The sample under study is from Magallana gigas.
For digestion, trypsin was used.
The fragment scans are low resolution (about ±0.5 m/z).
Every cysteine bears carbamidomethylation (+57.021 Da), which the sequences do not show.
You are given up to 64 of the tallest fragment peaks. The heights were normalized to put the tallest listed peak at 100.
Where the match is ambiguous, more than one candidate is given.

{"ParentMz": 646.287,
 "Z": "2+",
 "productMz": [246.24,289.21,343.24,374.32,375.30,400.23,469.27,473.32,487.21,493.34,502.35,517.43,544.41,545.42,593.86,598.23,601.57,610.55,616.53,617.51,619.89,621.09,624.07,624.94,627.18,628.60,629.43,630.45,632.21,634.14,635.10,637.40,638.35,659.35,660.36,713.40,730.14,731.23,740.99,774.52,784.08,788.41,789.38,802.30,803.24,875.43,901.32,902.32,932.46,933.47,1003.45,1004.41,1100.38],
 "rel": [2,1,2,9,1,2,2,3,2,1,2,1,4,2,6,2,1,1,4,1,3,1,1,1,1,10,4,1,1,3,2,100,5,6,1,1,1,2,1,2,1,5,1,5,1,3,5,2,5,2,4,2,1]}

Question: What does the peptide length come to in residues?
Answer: Residues: 12.

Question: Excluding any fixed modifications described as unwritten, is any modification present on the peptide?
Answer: The answer is no.

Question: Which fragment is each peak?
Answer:
374.32 y3 +QAR
473.32 y4 +V
544.41 y5 +A
659.35 y6 +D
788.41 y7 +E
875.43 y8 +S
932.46 y9 +G
1003.45 y10 +A
502.35 y10(2+)
343.24 b3-NH3
731.23 b7-NH3
802.30 b8-NH3
901.32 b9-NH3
637.40 precursor-H2O(2+)
375.30 y3 13C
545.42 y5 13C
660.36 y6 13C
789.38 y7 13C
803.24 b8-NH3 13C
902.32 b9-NH3 13C
933.47 y9 13C
1004.41 y10 13C

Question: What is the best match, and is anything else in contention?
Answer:
  QCAGSEDAVQAR (confidence 99%)